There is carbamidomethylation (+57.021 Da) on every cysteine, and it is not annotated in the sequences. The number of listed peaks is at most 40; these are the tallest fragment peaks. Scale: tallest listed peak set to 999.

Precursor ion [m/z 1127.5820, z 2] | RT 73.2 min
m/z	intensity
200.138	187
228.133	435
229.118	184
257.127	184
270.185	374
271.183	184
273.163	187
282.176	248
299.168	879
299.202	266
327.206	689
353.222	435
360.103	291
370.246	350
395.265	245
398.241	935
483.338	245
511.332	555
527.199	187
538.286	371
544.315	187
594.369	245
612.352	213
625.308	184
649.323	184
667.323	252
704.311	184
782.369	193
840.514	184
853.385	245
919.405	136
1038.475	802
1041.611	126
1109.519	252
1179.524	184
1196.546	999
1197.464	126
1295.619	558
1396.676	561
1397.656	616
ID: VAVAGVLTFTVSAGQADEDYLK, 0.98
Modified residues: none | Molecular formula: C101H160N24O34 | Matched intensity: 58% | Bond coverage: 11 of 21 | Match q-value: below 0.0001 | Neutral mass: 2253.149 Da | Residues the ladder does not order: V1-V3, A4-G5, V6-F9, G14-Q15, D19-K22
Ion assignments: 538.29 y4, 667.32 y5, 782.37 y6, 853.39 y7, 1038.48 y9, 1109.52 y10, 1196.55 y11, 1295.62 y12, 1396.68 y13, 270.19 b3, 398.24 b5, 649.32 y5-H2O, 1179.52 y11-NH3, 840.51 b9-H2O, 370.25 a5, 228.13 int(VAG), 257.13 int(AGQ), 327.21 int(VAGV), 360.10 int(DED)

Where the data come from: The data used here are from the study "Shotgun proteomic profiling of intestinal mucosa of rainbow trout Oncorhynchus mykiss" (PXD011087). Source organism: Oncorhynchus mykiss. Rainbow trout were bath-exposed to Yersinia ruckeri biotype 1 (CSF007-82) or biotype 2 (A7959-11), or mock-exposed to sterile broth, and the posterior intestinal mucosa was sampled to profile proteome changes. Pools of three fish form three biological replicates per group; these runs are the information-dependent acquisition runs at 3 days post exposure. The sample: material: posterior intestinal mucosa; treatment: Yersinia ruckeri biotype 1 (CSF007-82) bath exposure; time: 3 days post exposure; extract: FASP tryptic digest. The protein sample was treated with trypsin for digestion. For these measurements the instrument was TripleTOF 5600.